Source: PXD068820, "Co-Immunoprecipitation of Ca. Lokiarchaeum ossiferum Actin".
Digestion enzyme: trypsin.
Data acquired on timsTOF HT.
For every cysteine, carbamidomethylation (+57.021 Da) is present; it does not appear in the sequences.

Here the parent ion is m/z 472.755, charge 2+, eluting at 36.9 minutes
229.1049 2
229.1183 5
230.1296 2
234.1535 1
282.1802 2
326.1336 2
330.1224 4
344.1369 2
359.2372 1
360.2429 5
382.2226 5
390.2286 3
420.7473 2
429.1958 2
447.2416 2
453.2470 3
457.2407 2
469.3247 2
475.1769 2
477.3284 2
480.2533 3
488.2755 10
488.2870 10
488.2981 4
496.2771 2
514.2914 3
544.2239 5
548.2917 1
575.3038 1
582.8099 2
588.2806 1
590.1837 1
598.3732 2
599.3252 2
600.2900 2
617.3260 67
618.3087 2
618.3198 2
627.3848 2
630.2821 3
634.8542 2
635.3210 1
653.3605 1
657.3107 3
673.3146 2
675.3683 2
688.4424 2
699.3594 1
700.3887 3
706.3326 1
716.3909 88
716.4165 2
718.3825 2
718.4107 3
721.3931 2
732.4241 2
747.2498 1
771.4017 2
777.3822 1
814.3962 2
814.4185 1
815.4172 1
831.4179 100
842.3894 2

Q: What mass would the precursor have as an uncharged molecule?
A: Result 943.495 Da; calc: (m/z − 1.00728) × 2.

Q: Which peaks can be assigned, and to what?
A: 229.1183 -> b(2), 359.2372 -> y(3), 429.1958 -> internal VEEA, 488.2870 -> y(4), 599.3252 -> y(5)-H2O, 600.2900 -> y(5)-NH3, 617.3260 -> y(5), 657.3107 -> b(6), 699.3594 -> y(6)-NH3, 716.3909 -> y(6), 814.3962 -> y(7)-NH3, 831.4179 -> y(7)

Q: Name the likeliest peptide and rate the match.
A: IDVEEALR
Match confidence: secure, 99%
Not ruled out: nothing close